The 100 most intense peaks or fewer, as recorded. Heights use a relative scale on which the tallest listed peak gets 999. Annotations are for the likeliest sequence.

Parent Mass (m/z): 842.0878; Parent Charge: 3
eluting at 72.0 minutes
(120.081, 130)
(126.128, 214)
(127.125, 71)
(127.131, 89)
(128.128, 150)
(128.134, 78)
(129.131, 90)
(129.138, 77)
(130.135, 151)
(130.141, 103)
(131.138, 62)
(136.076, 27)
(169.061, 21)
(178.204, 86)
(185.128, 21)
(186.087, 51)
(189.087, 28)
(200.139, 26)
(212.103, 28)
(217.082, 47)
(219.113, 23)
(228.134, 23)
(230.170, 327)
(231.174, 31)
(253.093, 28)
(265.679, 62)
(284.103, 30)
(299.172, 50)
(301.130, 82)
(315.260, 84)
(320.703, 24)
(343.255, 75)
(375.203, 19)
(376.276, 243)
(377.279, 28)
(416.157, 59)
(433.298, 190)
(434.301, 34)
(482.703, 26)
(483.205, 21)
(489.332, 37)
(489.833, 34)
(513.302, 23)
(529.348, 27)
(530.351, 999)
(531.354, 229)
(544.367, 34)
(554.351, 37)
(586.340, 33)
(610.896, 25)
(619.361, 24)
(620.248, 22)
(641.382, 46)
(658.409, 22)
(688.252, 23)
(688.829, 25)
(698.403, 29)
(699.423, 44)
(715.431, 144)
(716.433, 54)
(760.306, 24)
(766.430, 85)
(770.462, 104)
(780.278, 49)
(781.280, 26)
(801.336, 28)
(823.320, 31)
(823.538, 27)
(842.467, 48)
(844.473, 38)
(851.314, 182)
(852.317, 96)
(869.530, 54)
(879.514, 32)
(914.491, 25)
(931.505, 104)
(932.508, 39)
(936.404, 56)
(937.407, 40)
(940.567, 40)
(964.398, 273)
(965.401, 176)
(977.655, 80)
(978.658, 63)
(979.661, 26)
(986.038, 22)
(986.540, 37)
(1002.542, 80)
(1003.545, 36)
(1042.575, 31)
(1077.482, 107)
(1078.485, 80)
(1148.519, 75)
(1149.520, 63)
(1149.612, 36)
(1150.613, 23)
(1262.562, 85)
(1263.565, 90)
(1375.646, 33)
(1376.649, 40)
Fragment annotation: 376.276 (y1), 433.298 (y2), 530.351 (y3), 265.679 (y3++), 658.409 (y4), 715.431 (y5), 844.473 (y6), 931.505 (y7), 1002.542 (y8), 1149.612 (y9), 301.130 (b2), 416.157 (b3), 620.248 (b5), 780.278 (b6), 851.314 (b7), 964.398 (b8), 482.703 (b8++), 1077.482 (b9), 1148.519 (b10), 1262.562 (b11), 1375.646 (b12), 641.382 (y4-NH3), 698.403 (y5-NH3), 823.320 (a7), 936.404 (a8), 185.128 (int AL), 186.087 (int AN), 189.087 (int SE-CO), 200.139 (int NL-CO), 217.082 (int SE), 219.113 (int FA), 228.134 (int NL), 253.093 (int HD), 299.172 (int LAN), 375.203 (int NLF), 120.081 (imm F), 136.076 (imm Y), 230.170 (tag ion), 126.128 (tag reporter), 127.125 (tag reporter), 127.131 (tag reporter), 128.128 (tag reporter), 128.134 (tag reporter), 129.131 (tag reporter), 129.138 (tag reporter), 130.135 (tag reporter), 130.141 (tag reporter), 131.138 (tag reporter), 231.174 (tag ion isotope), 377.279 (y1 isotope), 434.301 (y2 isotope), 483.205 (b8++ isotope), 531.354 (y3 isotope), 716.433 (y5 isotope), 781.280 (b6 isotope), 852.317 (b7 isotope), 932.508 (y7 isotope), 937.407 (a8 isotope), 965.401 (b8 isotope), 1003.545 (y8 isotope), 1078.485 (b9 isotope), 1149.520 (b10 isotope), 1150.613 (y9 isotope), 1263.565 (b11 isotope), 1376.649 (b12 isotope)
Possible peptides: {"YHDFGC[+57.0215]ALLANLFASEGQPGK[+229.1629]": "99%"}
Calculated monoisotopic mass: 2523.2419 Da
Matched intensity: 81%
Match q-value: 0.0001
Stretches of unproven order: Y1-H2, F4-G5

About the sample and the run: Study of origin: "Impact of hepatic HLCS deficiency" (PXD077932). Biological source: Mus musculus. Sample conditions: run type: fraction series; material: liver; genotype: Hlcs floxed; time: 24 h fasted; tmt mix: eGFP-injected control and iCre-injected Hlcs liver knockout; fraction: 11. The sample was digested using trypsin. The instrument in this experiment was Orbitrap Fusion Lumos; ions were fragmented by HCD.